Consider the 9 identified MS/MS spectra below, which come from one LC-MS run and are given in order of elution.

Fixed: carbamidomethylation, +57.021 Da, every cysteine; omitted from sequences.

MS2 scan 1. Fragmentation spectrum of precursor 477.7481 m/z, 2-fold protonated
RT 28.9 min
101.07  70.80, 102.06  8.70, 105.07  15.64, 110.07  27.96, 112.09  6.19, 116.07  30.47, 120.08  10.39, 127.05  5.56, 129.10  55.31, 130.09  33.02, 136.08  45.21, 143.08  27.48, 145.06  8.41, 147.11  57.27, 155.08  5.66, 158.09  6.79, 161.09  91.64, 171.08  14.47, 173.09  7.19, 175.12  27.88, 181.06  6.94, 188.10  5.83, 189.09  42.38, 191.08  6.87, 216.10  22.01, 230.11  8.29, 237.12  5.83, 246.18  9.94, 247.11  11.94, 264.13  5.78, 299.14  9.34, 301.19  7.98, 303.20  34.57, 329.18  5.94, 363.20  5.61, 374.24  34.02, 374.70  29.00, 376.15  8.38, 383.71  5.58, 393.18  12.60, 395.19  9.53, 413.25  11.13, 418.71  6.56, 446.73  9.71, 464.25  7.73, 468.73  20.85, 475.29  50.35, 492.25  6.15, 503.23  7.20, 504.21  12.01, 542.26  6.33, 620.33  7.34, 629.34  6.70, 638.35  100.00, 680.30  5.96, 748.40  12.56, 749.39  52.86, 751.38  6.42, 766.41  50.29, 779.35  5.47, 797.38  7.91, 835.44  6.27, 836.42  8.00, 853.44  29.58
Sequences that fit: {"TSQYTAGVK": 0.99}
Fragment matches: 147.11 y1, 246.18 y2, 303.20 y3, 374.24 y4, 475.29 y5, 638.35 y6, 766.41 y7, 383.71 y7^2, 853.44 y8, 189.09 b2, 129.10 y1-H2O, 130.09 y1-NH3, 748.40 y7-H2O, 749.39 y7-NH3, 374.70 y7-H2O^2, 835.44 y8-H2O, 836.42 y8-NH3, 418.71 y8-NH3^2, 171.08 b2-H2O, 299.14 b3-H2O, 161.09 a2, 155.08 internal-TA-H2O, 173.09 internal-TA, 188.10 internal-SQ-CO, 216.10 internal-SQ, 230.11 internal-TAG, 329.18 internal-TAGV, 393.18 internal-QYT, 101.07 Q immonium, 136.08 Y immonium

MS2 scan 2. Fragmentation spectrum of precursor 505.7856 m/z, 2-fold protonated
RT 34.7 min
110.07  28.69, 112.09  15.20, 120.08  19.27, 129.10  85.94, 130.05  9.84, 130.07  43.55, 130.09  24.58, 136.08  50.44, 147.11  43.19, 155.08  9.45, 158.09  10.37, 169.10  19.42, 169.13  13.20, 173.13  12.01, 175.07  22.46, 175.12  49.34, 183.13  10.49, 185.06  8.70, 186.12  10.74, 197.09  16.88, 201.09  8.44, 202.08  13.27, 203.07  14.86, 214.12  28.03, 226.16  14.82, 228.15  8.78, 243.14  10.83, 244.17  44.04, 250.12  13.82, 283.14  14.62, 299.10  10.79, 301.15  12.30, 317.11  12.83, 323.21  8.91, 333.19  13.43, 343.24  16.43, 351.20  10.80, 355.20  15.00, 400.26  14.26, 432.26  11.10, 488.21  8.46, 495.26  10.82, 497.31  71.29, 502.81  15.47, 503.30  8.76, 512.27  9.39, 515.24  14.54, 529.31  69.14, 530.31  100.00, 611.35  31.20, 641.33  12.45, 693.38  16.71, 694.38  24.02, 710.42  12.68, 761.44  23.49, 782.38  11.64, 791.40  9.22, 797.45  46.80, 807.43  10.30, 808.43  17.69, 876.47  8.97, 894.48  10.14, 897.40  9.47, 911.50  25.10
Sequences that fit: {"VNSVNPGPVK": 0.99}
Fragment matches: 147.11 y1, 343.24 y3, 400.26 y4, 497.31 y5, 611.35 y6, 710.42 y7, 797.45 y8, 911.50 y9, 214.12 b2, 301.15 b3, 129.10 y1-H2O, 130.09 y1-NH3, 894.48 y9-NH3, 197.09 b2-NH3, 283.14 b3-H2O, 186.12 a2, 351.20 internal-PGPV
Looks chimeric with: DSNYPVGTR (2+, m/z 504.74): 175.12 y1, 203.07 b2, 317.11 b3, 333.19 y3, 432.26 y4, 529.31 y5

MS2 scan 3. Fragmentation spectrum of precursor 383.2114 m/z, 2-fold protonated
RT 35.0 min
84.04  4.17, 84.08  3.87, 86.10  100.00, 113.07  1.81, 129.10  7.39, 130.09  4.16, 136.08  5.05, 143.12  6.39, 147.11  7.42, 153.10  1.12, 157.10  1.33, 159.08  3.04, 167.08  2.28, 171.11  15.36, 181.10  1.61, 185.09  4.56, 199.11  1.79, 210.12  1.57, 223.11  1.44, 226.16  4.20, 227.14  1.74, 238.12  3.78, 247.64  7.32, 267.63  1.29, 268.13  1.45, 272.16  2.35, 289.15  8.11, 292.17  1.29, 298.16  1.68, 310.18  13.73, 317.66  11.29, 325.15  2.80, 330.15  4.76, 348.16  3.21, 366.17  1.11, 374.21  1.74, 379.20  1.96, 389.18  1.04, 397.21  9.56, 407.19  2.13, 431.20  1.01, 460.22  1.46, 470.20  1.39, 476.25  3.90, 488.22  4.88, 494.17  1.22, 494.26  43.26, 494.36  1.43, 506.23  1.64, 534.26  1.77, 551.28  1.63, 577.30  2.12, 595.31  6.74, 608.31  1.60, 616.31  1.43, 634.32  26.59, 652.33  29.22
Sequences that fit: {"LGTPSYK": 0.99}
Fragment matches: 147.11 y1, 310.18 y2, 397.21 y3, 494.26 y4, 247.64 y4^2, 595.31 y5, 298.16 y5^2, 652.33 y6, 171.11 b2, 272.16 b3, 129.10 y1-H2O, 130.09 y1-NH3, 292.17 y2-H2O, 379.20 y3-H2O, 476.25 y4-H2O, 577.30 y5-H2O, 289.15 y5-H2O^2, 634.32 y6-H2O, 317.66 y6-H2O^2, 153.10 b2-H2O, 143.12 a2, 374.21 prec-H2O^2, 157.10 internal-PS-CO, 159.08 internal-GT, 167.08 internal-PS-H2O, 181.10 internal-TP-H2O, 185.09 internal-PS, 199.11 internal-TP, 330.15 internal-PSY-H2O, 348.16 internal-PSY, 84.08 K-NH3 immonium, 86.10 L/I immonium, 136.08 Y immonium

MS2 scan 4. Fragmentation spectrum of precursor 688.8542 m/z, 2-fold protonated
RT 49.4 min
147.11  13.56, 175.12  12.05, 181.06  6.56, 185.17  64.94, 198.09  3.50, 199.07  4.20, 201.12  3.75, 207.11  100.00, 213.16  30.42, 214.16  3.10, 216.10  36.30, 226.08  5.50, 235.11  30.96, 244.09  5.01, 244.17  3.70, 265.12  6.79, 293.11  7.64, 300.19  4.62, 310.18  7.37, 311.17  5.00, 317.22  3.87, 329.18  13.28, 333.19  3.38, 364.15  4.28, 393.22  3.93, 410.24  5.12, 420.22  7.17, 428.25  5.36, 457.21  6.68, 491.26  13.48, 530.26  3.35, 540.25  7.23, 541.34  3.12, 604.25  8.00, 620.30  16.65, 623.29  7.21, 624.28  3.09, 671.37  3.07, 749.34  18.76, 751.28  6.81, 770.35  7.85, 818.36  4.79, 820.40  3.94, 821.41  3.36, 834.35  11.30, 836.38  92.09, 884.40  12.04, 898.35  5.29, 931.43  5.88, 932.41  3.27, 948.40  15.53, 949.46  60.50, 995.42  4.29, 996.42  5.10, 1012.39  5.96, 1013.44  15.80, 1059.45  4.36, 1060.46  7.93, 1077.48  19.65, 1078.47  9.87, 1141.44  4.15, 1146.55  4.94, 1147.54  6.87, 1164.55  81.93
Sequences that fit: {"VISQLSEEASSAR": 0.99}
Fragment matches: 175.12 y1, 333.19 y3, 420.22 y4, 491.26 y5, 620.30 y6, 749.34 y7, 836.38 y8, 949.46 y9, 1164.55 y11, 213.16 b2, 300.19 b3, 428.25 b4, 541.34 b5, 818.36 y8-H2O, 530.26 y10-H2O^2, 410.24 b4-H2O, 185.17 a2, 198.09 internal-SQ-H2O, 201.12 internal-IS, 216.10 internal-SQ, 311.17 internal-ISQ-H2O, 329.18 internal-ISQ

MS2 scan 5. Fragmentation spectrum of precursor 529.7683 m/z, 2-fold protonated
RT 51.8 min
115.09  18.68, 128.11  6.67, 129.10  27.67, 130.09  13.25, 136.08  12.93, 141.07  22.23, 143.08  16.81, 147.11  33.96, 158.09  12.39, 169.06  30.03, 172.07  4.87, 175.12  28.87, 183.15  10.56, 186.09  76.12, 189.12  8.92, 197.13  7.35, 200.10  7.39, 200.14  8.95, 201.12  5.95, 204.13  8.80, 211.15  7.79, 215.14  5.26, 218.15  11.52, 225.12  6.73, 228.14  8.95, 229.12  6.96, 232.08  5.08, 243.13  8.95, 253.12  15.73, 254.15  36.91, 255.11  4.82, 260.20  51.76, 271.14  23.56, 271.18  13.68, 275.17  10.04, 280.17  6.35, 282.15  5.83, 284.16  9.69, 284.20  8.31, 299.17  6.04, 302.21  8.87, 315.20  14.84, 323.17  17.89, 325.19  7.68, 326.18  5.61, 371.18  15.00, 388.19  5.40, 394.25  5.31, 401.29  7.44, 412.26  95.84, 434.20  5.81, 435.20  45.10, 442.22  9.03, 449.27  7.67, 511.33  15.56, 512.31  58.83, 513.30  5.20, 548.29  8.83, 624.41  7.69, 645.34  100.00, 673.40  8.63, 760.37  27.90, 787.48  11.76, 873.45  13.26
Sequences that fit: {"ANLDPICAGK": 0.99}
Fragment matches: 147.11 y1, 204.13 y2, 275.17 y3, 435.20 y4, 548.29 y5, 645.34 y6, 323.17 y6^2, 760.37 y7, 873.45 y8, 186.09 b2, 299.17 b3, 129.10 y1-H2O, 130.09 y1-NH3, 169.06 b2-NH3, 282.15 b3-NH3, 158.09 a2, 271.18 a3, 371.18 internal-PIC, 442.22 internal-PICA
Looks chimeric with: AAQYIVPPAK (2+, m/z 529.31): 143.08 b2, 218.15 y2, 315.20 y3, 412.26 y4, 434.20 b4, 511.33 y5, 624.41 y6, 787.48 y7

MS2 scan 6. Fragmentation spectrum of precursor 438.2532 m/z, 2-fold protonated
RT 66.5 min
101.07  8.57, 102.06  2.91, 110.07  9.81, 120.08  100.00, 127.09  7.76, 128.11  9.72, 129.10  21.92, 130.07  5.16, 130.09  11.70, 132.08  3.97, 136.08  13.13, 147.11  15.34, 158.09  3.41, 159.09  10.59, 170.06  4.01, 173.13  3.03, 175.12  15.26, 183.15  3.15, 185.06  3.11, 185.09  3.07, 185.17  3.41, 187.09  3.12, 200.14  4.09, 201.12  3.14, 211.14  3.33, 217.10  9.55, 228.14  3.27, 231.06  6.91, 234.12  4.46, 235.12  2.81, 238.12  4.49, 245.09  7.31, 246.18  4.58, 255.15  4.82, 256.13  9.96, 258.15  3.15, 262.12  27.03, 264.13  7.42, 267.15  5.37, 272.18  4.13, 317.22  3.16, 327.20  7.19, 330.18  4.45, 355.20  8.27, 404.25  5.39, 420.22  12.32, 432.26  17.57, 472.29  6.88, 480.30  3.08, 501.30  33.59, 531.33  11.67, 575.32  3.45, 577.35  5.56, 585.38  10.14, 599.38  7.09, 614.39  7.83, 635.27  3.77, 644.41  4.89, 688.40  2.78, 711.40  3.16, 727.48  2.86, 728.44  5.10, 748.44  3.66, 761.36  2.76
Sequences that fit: {"FNIPSAVK": 0.99}
Fragment matches: 147.11 y1, 246.18 y2, 317.22 y3, 404.25 y4, 501.30 y5, 614.39 y6, 728.44 y7, 262.12 b2, 129.10 y1-H2O, 130.09 y1-NH3, 711.40 y7-NH3, 245.09 b2-NH3, 234.12 a2, 183.15 internal-IP-CO, 185.09 internal-PS, 200.14 internal-NI-CO, 211.14 internal-IP, 228.14 internal-NI, 238.12 internal-PSA-H2O, 256.13 internal-PSA, 355.20 internal-PSAV, 120.08 F immonium

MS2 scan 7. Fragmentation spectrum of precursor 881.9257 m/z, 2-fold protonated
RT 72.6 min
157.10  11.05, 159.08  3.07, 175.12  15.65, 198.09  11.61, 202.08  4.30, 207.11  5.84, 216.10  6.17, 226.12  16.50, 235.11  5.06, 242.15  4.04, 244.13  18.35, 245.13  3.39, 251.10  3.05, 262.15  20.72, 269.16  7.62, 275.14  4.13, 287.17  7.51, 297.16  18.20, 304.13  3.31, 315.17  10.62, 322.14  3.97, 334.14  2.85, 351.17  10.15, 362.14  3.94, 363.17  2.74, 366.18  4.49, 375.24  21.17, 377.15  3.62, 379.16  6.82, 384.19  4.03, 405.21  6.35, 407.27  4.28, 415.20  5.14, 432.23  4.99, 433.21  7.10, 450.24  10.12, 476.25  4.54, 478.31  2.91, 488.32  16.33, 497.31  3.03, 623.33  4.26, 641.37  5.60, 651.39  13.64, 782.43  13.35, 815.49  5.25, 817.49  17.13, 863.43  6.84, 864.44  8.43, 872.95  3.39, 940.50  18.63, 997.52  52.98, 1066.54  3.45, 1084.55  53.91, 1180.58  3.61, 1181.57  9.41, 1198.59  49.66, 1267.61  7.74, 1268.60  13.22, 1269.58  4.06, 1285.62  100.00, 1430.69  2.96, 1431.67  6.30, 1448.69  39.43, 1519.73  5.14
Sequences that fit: {"VGSAYSNSGGTMYIISR": 0.99}
Fragment matches: 175.12 y1, 262.15 y2, 375.24 y3, 488.32 y4, 651.39 y5, 782.43 y6, 940.50 y8, 997.52 y9, 1084.55 y10, 1198.59 y11, 1285.62 y12, 1448.69 y13, 1519.73 y14, 157.10 b2, 244.13 b3, 315.17 b4, 1066.54 y10-H2O, 1180.58 y11-H2O, 1181.57 y11-NH3, 1267.61 y12-H2O, 1268.60 y12-NH3, 1430.69 y13-H2O, 1431.67 y13-NH3, 226.12 b3-H2O, 297.16 b4-H2O, 287.17 a4, 159.08 internal-SA, 198.09 internal-GSA-H2O, 202.08 internal-SN, 207.11 internal-AY-CO, 216.10 internal-GSA, 235.11 internal-AY, 251.10 internal-YS, 304.13 internal-SAY-H2O, 322.14 internal-SAY, 379.16 internal-GSAY

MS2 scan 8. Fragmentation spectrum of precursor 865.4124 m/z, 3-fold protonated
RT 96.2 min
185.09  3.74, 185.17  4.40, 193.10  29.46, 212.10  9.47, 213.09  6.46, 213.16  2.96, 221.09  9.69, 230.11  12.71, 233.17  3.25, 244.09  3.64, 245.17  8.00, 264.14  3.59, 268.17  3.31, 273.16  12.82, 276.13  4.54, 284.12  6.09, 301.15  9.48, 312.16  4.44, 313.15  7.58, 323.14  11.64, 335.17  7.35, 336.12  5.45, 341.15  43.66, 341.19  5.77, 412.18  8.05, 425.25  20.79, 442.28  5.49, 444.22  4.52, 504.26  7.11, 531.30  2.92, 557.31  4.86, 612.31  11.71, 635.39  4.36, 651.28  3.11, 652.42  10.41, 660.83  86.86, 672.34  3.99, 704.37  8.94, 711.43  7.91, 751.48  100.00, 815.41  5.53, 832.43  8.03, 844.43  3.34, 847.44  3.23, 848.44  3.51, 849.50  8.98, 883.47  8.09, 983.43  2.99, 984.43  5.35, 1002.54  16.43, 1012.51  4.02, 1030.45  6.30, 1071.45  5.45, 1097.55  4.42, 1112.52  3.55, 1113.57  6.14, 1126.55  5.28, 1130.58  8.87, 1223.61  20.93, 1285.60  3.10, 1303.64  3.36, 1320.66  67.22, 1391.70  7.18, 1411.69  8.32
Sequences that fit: {"GYDPAFQLDQDDVQGIQSLYGHK": 0.90}
Fragment matches: 341.19 y3, 504.26 y4, 704.37 y6, 832.43 y7, 1002.54 y9, 221.09 b2, 336.12 b3, 651.28 b6, 815.41 y7-NH3, 1113.57 y10-NH3, 193.10 a2

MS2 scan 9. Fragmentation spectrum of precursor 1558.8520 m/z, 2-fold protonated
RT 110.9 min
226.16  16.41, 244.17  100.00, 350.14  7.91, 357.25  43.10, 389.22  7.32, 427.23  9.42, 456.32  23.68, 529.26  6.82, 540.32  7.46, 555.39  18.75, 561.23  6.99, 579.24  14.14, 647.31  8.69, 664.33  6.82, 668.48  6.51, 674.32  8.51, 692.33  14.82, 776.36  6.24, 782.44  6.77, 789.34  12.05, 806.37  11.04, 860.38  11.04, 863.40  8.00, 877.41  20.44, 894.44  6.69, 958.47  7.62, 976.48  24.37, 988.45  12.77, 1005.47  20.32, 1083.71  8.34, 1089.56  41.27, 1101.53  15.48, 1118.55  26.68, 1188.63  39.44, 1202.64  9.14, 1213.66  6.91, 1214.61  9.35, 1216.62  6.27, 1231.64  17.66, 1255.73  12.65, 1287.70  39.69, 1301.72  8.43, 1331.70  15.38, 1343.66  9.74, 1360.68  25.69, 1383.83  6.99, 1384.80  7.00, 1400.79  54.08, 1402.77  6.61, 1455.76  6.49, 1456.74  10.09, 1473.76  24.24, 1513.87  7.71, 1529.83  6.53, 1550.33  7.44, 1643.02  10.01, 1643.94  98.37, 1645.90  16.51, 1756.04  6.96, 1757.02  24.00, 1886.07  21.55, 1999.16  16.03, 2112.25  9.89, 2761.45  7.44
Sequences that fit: {"YGESAALNAQLIEIPYKGDQSSLIVVLPK": 0.99}
Fragment matches: 244.17 y2, 357.25 y3, 456.32 y4, 555.39 y5, 1255.73 y12, 1383.83 y13, 1643.94 y15, 1757.02 y16, 1886.07 y17, 1999.16 y18, 2112.25 y19, 350.14 b3, 579.24 b6, 692.33 b7, 806.37 b8, 877.41 b9, 1005.47 b10, 1118.55 b11, 1231.64 b12, 1360.68 b13, 1473.76 b14, 226.16 y2-H2O, 561.23 b6-H2O, 674.32 b7-H2O, 789.34 b8-NH3, 860.38 b9-NH3, 988.45 b10-NH3, 1101.53 b11-NH3, 1214.61 b12-NH3, 1343.66 b13-NH3, 1455.76 b14-H2O, 1456.74 b14-NH3, 1216.62 b23-NH3^2, 664.33 a7, 1550.33 prec-NH3^2, 389.22 internal-PYK, 427.23 internal-LNAQ

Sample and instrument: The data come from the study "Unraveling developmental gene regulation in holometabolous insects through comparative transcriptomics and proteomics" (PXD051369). The sample was sourced from Bombyx mori. Developmental time course of the silkworm Bombyx mori covering egg, larval, pupal and adult stages, profiled by paired proteomics and 3' RNA-seq from the same whole-animal samples. Five pooled replicates per timepoint were measured by label-free single-shot proteomics to characterise stage-specific protein dynamics and compare them with transcripts and with Drosophila melanogaster. Conditions of this sample: material: whole animal; time: pupa, day 3 post-pupation; stage: pupa. Enzyme: trypsin. The fragmentation method was HCD, and the measurements were made on Orbitrap Exploris 480.